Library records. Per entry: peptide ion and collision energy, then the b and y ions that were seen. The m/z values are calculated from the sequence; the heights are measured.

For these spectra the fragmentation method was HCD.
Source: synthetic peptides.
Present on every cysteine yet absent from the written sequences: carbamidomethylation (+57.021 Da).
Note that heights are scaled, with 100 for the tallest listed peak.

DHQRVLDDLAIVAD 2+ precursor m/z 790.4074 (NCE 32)
134.045=2 (y1)
205.082=7 (y2)
253.093=3 (b2)
304.150=3 (y3)
432.720=1 (b7^2)
490.233=56 (b8^2)
546.775=58 (b9^2)
582.294=100 (b10^2)
638.836=12 (b11^2)
688.370=3 (b12^2)
749.405=2 (b6)
864.432=5 (b7)
979.459=13 (b8)
1092.543=5 (b9)
1163.580=39 (b10)
1276.664=12 (b11)
1375.733=2 (b12)

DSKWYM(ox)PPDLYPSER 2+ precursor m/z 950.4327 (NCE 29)
175.119=6 (y1)
331.161=9 (b3)
391.194=1 (y3)
488.246=22 (y4)
517.241=17 (b4)
537.267=6 (y9^2)
625.282=2 (b10^2)
651.310=8 (y5)
680.304=10 (b5)
764.394=22 (y6)
827.339=15 (b6)
849.403=6 (y13^2)
879.421=5 (y7)
892.919=5 (y14^2)
976.473=10 (y8)
1073.526=100 (y9)
1136.472=3 (b9)
1220.562=19 (y10)
1383.625=17 (y11)
1412.619=3 (b11)
1569.704=6 (y12)

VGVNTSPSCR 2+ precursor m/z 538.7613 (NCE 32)
157.097=21 (b2)
175.119=7 (y1)
256.166=14 (b3)
370.208=8 (b4)
422.182=4 (y3)
519.234=93 (y4)
606.266=75 (y5)
707.314=62 (y6)
821.357=100 (y7)
920.425=7 (y8)
977.447=29 (y9)

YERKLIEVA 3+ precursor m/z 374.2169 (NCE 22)
189.123=6 (y2)
293.113=7 (b2)
345.700=3 (b5^2)
402.242=11 (b6^2)
449.214=1 (b3)
466.764=90 (b7^2)
479.290=2 (y8^2)
516.298=100 (b8^2)
577.309=1 (b4)
690.393=6 (b5)
803.477=7 (b6)
932.520=8 (b7)